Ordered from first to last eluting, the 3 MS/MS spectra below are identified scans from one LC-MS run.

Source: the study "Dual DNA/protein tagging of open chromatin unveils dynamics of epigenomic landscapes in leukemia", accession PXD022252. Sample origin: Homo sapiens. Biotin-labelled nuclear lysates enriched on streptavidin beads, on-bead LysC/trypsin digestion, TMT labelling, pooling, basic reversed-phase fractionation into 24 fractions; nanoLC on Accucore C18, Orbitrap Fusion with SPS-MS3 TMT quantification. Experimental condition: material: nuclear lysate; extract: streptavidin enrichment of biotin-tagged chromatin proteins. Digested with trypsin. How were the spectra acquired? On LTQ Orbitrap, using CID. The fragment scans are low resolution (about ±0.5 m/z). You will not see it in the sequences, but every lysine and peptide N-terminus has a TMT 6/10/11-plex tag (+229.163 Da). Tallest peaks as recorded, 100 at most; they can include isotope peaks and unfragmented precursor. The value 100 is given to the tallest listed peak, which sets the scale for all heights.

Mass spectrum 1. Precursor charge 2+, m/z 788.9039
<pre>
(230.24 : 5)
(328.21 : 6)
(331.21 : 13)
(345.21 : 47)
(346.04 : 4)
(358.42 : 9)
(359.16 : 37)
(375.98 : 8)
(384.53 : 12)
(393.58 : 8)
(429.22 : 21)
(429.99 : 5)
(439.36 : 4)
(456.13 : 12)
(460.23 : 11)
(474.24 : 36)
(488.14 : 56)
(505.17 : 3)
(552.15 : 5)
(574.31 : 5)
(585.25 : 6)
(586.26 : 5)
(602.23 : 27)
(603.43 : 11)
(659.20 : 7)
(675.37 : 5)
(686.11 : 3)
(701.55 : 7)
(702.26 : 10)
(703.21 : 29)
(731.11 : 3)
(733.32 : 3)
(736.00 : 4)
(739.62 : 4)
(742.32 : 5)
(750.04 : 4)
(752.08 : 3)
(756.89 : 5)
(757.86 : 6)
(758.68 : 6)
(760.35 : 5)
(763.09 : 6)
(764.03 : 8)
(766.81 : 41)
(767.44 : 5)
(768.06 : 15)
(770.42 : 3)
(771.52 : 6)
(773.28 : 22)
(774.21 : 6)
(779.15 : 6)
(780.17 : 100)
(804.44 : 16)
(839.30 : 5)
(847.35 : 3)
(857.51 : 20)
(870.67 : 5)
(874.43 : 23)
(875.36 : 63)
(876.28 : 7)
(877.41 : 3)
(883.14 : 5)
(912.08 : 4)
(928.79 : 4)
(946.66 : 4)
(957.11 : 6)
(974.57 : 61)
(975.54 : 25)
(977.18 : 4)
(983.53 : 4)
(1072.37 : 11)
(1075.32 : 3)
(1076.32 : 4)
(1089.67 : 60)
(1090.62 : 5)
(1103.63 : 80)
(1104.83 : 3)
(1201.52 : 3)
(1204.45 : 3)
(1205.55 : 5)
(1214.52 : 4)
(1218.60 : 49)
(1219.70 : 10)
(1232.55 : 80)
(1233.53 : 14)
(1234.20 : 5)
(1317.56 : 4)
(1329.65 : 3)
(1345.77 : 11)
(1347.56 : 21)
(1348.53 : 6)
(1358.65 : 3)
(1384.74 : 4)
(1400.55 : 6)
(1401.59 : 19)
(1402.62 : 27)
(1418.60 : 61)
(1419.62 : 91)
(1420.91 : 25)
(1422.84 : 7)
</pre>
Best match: EENTTAVEEIGR
Confidence in the match: confident, 99%
Modifications: only the fixed ones
Bonds covered: 11 of 11
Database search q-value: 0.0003
Taxon: Homo sapiens
Neutral mass: 1575.793 Da
Fragment annotation: 328.21 [y3-NH3], 331.21 [a1], 345.21 [y3], 359.16 [b1], 456.13 [y4-H2O], 460.23 [a2], 474.24 [y4], 488.14 [b2], 574.31 [a3], 602.23 [b3], 675.37 [a4], 702.26 [y6], 703.21 [b4], 773.28 [y7], 774.21 [y7 iso1], 780.17 [parent-H2O(2+)], 804.44 [b5], 857.51 [b6-H2O or y8-NH3], 874.43 [y8], 875.36 [b6], 876.28 [b6 iso1], 974.57 [b7], 1089.67 [y10], 1090.62 [y10 iso1], 1103.63 [b8], 1201.52 [y11-NH3], 1214.52 [b9-H2O], 1218.60 [y11], 1219.70 [y11 iso1], 1232.55 [b9], 1233.53 [b9 iso1], 1345.77 [b10], 1384.74 [b11-H2O], 1402.62 [b11]

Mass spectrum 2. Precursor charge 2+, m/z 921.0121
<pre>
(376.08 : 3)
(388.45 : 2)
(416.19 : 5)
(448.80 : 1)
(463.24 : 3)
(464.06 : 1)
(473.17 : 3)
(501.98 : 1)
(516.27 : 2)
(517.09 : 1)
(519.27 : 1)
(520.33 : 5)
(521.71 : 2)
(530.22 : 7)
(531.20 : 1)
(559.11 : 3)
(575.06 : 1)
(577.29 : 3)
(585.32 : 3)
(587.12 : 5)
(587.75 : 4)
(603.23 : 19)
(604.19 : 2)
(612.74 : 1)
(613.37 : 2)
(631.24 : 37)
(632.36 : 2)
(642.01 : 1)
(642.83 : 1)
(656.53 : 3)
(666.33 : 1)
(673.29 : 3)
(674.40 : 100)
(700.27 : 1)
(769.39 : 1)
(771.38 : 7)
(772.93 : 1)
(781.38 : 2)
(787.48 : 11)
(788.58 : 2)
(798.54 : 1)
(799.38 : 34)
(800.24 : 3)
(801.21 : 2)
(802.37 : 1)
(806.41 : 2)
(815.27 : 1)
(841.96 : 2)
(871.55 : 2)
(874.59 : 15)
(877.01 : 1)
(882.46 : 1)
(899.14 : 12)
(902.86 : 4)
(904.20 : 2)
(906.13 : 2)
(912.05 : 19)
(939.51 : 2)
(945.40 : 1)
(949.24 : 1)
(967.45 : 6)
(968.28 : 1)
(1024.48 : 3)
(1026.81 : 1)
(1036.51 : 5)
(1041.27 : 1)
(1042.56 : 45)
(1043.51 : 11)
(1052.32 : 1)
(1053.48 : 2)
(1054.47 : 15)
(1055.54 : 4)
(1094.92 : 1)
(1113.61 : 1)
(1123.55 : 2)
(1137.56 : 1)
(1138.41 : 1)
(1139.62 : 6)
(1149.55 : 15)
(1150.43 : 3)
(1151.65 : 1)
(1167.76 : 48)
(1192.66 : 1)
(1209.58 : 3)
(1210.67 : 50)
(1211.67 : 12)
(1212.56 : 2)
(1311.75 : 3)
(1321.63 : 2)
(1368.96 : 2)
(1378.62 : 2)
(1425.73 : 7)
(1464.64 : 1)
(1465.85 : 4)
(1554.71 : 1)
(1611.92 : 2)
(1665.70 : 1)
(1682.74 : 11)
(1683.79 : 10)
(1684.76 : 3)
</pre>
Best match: GEGGTPAPASLPGGSK
Confidence in the match: confident, 99%
Modifications: only the fixed ones
Bonds covered: 11 of 15
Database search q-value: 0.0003
Taxon: Homo sapiens
Neutral mass: 1840.010 Da
Fragment annotation: 416.19 [b2], 463.24 [y2], 464.06 [y2 iso1], 520.33 [y3], 530.22 [b4], 531.20 [b4 iso1], 577.29 [y4], 603.23 [a5], 631.24 [b5], 632.36 [b5 iso1], 674.40 [y5], 771.38 [a7], 781.38 [b7-H2O], 787.48 [y6], 788.58 [y6 iso1], 799.38 [b7], 800.24 [b7 iso1], 874.59 [y7], 912.05 [parent-H2O(2+)], 967.45 [b9], 968.28 [b9 iso1], 1024.48 [y9-H2O], 1036.51 [b10-H2O], 1042.56 [y9], 1043.51 [y9 iso1], 1054.47 [b10], 1055.54 [b10 iso1], 1139.62 [a11], 1149.55 [b11-H2O], 1150.43 [b11-H2O iso1], 1167.76 [b11], 1210.67 [y11], 1211.67 [y11 iso1], 1311.75 [y12], 1321.63 [b13], 1378.62 [b14], 1425.73 [y14], 1465.85 [b15]

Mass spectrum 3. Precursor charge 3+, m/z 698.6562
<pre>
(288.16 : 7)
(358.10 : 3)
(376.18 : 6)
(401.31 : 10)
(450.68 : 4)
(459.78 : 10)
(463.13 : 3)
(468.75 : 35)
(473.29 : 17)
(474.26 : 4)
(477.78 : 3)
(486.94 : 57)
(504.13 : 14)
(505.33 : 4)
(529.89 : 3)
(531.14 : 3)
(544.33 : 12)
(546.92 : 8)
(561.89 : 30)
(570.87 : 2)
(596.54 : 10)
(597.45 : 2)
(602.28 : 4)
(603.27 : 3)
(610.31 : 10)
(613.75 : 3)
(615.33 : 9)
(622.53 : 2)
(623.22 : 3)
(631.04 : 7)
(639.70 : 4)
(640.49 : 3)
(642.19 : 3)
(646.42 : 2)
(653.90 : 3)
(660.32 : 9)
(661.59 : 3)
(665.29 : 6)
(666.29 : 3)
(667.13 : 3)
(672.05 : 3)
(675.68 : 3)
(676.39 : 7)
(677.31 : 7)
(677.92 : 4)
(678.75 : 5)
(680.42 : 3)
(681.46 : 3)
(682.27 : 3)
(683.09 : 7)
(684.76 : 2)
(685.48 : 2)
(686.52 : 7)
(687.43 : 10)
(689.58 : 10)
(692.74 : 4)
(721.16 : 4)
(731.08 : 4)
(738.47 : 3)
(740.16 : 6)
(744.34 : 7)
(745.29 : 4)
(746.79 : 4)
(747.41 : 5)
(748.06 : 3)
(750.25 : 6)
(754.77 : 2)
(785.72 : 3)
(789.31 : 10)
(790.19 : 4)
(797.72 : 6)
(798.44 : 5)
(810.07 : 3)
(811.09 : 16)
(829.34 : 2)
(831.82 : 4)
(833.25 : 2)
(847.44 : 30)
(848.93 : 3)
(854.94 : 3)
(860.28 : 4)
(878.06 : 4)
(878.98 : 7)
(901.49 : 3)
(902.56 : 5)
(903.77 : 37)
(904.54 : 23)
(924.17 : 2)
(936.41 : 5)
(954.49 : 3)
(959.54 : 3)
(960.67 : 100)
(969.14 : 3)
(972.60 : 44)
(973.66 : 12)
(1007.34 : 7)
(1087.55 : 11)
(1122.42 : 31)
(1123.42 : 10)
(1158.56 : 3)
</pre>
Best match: GEDEEM(+15.99)ADPMEDVIIR
Confidence in the match: confident, 99%
Modifications: oxidation on M6
Bonds covered: 11 of 15
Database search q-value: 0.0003
Taxon: Homo sapiens
Neutral mass: 2092.947 Da
Fragment annotation: 288.16 [y2], 401.31 [y3], 468.75 [b6(2+)], 486.94 [y8(2+)], 544.33 [y9(2+)], 561.89 [b8(2+)], 610.31 [b9(2+)], 615.33 [y5], 660.32 [b4], 744.34 [y6], 745.29 [y6 iso1], 789.31 [b5], 790.19 [b5 iso1], 847.44 [b13(2+)], 903.77 [b14(2+)], 936.41 [b6], 960.67 [b15(2+)], 972.60 [y8], 973.66 [y8 iso1], 1007.34 [b7], 1087.55 [y9], 1122.42 [b8], 1123.42 [b8 iso1], 1158.56 [y10]